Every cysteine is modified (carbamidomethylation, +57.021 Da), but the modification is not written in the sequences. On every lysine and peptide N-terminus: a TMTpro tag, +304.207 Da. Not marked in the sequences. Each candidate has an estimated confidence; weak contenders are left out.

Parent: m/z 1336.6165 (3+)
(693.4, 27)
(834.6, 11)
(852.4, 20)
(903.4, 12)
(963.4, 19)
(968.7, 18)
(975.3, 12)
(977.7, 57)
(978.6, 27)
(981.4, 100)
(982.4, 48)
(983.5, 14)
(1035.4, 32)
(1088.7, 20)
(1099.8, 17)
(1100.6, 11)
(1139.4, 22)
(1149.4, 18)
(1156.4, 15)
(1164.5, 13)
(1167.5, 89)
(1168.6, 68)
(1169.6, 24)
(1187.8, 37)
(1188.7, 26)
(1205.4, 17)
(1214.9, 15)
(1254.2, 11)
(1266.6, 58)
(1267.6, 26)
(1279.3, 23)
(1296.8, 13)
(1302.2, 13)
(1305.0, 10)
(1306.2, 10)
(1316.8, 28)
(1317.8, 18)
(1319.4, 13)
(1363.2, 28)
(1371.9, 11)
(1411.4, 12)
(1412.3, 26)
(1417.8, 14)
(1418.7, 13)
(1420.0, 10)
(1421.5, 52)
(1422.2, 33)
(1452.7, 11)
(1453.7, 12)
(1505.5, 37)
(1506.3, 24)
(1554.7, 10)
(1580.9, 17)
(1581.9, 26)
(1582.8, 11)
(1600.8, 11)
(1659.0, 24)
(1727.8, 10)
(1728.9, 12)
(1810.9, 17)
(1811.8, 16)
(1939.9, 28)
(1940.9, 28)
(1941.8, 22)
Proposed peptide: MQEPGQIVETYTEEDPEGAM(ox)SVVSVETSDDGTTR (prob. 99%)
Mods: oxidation on M20
Error: +4.2 ppm
Explained intensity: 69%
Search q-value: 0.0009
Taxon: Homo sapiens
Annotation:
852.4 → y8
981.4 → y9
1167.5 → y11
1266.6 → y12
1452.7 → y14
1727.8 → y17
977.7 → y19^2
1035.4 → y20^2
1099.8 → y21^2
1164.5 → y22^2
1214.9 → y23^2
1411.4 → y26^2
693.4 → b3
1088.7 → b7
1187.8 → b8
1316.8 → b9
1417.8 → b10
1580.9 → b11
1810.9 → b13
1939.9 → b14
1371.9 → b22^2
1421.5 → b23^2
963.4 → y9-H2O
1600.8 → y30-H2O^2
1412.3 → b23-H2O^2
1505.5 → b25-H2O^2
1205.4 → b19^2 or y23-H2O^2
982.4 → y9 M+1
1168.6 → y11 M+1
1188.7 → b8 M+1
1267.6 → y12 M+1
1317.8 → b9 M+1
1418.7 → b10 M+1
1728.9 → y17 M+1
1811.8 → b13 M+1
1940.9 → b14 M+1

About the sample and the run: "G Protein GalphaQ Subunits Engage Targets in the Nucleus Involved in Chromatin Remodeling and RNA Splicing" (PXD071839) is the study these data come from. Organism(s): Homo sapiens. Recorded for this sample: strain: HEK293A; material: cells; extract: streptavidin pulldown of biotinylated proteins; multiplexed conditions: Galphaq(Q209L)-TurboID, Galphaq(wild type)-TurboID, TurboID-CaaX control. The digest was prepared with trypsin. Note that the data were acquired on Orbitrap Fusion with CID fragmentation. The fragment scans are low resolution (about ±0.5 m/z).